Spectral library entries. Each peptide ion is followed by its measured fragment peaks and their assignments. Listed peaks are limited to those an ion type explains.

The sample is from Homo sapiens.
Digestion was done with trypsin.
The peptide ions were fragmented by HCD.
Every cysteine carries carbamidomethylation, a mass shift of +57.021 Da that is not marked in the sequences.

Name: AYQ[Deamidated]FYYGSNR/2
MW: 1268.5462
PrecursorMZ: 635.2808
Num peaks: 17
120.081 38 immonium F
136.075 69 immonium Y
175.118 6 y1
207.112 100 a2
235.107 56 b2
364.150 24 b3
376.195 8 y3
416.186 3 y4-NH3
433.214 45 y4
440.181 8 internal YQ[Deamidated]F
511.217 7 b4
579.250 3 y5-NH3
596.278 72 y5
759.340 69 y6
906.406 80 y7
1017.443 6 y8-H2O
1035.448 52 y8
Confidence: confident, 99%

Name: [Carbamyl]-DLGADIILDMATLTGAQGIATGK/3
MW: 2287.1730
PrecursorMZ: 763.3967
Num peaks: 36
159.041 9 b1
171.113 19 internal LG
185.128 8 internal IA
187.145 17 internal TL-CO
199.180 28 internal II-CO
201.123 38 internal DI-CO
204.134 27 y2
215.139 17 internal TL
227.176 29 internal II
229.119 35 internal DI
230.114 23 internal TGA
242.150 9 internal LGA
272.124 54 b2
288.154 10 y3-NH3
299.172 22 internal QGI
305.184 30 y3
311.135 22 b3-H2O
329.145 100 b3
329.184 16 y7-NH3++
342.203 28 internal DII
357.176 65 internal LGAD
358.173 13 internal TGAQ
376.220 43 y4
400.177 30 b4
515.208 45 b5
546.326 39 y6
628.301 27 b6
657.355 10 y7-NH3
674.381 20 y7
741.383 10 b7
745.418 25 y8
802.441 89 y9
903.488 93 y10
1016.579 20 y11
1117.633 35 y12
1188.666 20 y13
Confidence: confident, 99%

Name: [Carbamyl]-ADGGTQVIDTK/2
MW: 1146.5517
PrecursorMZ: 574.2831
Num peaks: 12
115.050 100 b1
159.076 27 internal GT
230.077 89 b2
248.160 23 y2
287.098 22 b3
363.188 35 y3
450.742 21 y9-H2O++
476.271 62 y4
703.398 35 y6
861.469 21 y8
918.487 85 y9
1015.503 20 y10-H2O
Confidence: confident, 99%

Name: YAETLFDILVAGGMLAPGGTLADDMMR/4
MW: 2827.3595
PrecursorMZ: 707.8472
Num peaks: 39
136.076 11 immonium Y
155.082 5 internal PG
175.119 6 y1
207.113 11 a2
212.103 9 internal PGG
235.109 11 b2
246.091 9 internal GGM
289.132 6 y2-NH3
302.152 4 internal GML
313.151 10 internal PGGT
317.129 11 internal AGGM
359.174 5 internal GGML
364.151 5 b3
437.201 17 y3
465.200 5 b4
477.235 8 internal TLFD
550.290 4 a5
552.228 23 y4
560.271 7 b5-H2O
573.257 16 y11-H2O++
578.282 9 b5
582.263 62 y11++
608.778 5 y12-H2O++
617.781 11 y12++
667.254 30 y5
725.353 5 b6
738.292 63 y6
822.366 6 b7-H2O
840.379 31 b7
851.375 20 y7
935.454 14 b8-H2O
953.460 28 b8
1009.445 11 y9
1048.533 8 b9-H2O
1145.510 26 y11-H2O
1163.520 100 y11
1216.550 4 y12-H2O
1234.557 12 y12
1350.692 5 b13
Confidence: confident, 99%

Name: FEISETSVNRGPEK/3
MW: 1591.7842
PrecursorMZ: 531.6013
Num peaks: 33
120.081 100 immonium F
129.102 17 y1-H2O
130.086 9 y1-NH3
147.113 17 y1
171.076 5 internal TS-H2O
173.128 6 internal IS-CO
183.113 3 internal IS-H2O
189.086 6 internal TS
201.123 30 internal IS
217.081 9 internal SE
231.096 11 internal ET
249.123 52 a2
277.118 35 b2
312.155 7 internal EIS-H2O
318.130 3 internal SET
330.165 7 internal EIS
430.229 4 y4
494.264 10 y9++
549.783 3 y10-H2O++
558.785 5 y10++
593.294 4 y11-H2O++
602.301 32 y11++
649.838 3 y12-H2O++
658.843 26 y12++
700.373 11 y6
714.359 5 y13-H2O++
723.365 7 y13++
799.444 6 y7
886.474 16 y8
970.491 4 y9-NH3
987.520 16 y9
1116.566 5 y10
1203.597 10 y11
Confidence: confident, 99%